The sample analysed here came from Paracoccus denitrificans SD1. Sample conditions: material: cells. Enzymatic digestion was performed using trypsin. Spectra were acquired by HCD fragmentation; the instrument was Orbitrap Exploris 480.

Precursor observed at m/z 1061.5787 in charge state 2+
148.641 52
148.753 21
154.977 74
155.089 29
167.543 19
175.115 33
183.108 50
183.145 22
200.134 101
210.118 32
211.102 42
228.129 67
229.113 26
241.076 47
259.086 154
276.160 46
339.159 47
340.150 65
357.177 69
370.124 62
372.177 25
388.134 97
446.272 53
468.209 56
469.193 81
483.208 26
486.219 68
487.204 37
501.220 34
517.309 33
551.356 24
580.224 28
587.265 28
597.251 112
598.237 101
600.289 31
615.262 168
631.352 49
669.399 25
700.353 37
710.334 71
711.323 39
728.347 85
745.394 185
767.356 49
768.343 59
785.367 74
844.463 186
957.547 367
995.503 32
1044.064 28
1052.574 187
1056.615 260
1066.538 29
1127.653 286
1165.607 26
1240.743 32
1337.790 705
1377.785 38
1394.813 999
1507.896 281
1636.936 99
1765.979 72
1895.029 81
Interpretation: QVEEELGPIAVLVNNAGITR, probability 0.99
Elemental formula: C92H156N26O31
Bond coverage: 15 of 19
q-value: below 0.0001
Protein: Acetoacetyl-CoA reductase (phaB, P50204)
Protein positions: 68-87
Protein's organism: Paracoccus denitrificans
Measured neutral mass: 2121.143 Da
Fragment ions:
| m/z | ion |
|---|---|
| 446.272 | y4 |
| 517.309 | y5 |
| 631.352 | y6 |
| 745.394 | y7 |
| 844.463 | y8 |
| 957.547 | y9 |
| 1056.615 | y10 |
| 1127.653 | y11 |
| 1240.743 | y12 |
| 1337.790 | y13 |
| 669.399 | y13++ |
| 1394.813 | y14 |
| 1507.896 | y15 |
| 1636.936 | y16 |
| 1765.979 | y17 |
| 1895.029 | y18 |
| 357.177 | b3 |
| 486.219 | b4 |
| 615.262 | b5 |
| 728.347 | b6 |
| 785.367 | b7 |
| 995.503 | b9 |
| 1066.538 | b10 |
| 1165.607 | b11 |
| 340.150 | b3-NH3 |
| 468.209 | b4-H2O |
| 469.193 | b4-NH3 |
| 597.251 | b5-H2O |
| 598.237 | b5-NH3 |
| 710.334 | b6-H2O |
| 711.323 | b6-NH3 |
| 767.356 | b7-H2O |
| 768.343 | b7-NH3 |
| 587.265 | a5 |
| 700.353 | a6 |
| 1052.574 | precursor-H2O++ |
| 370.124 | internal EEE-H2O |
| 372.177 | internal EEL |
| 388.134 | internal EEE |
| 487.204 | internal VEEE |
| 501.220 | internal EEEL |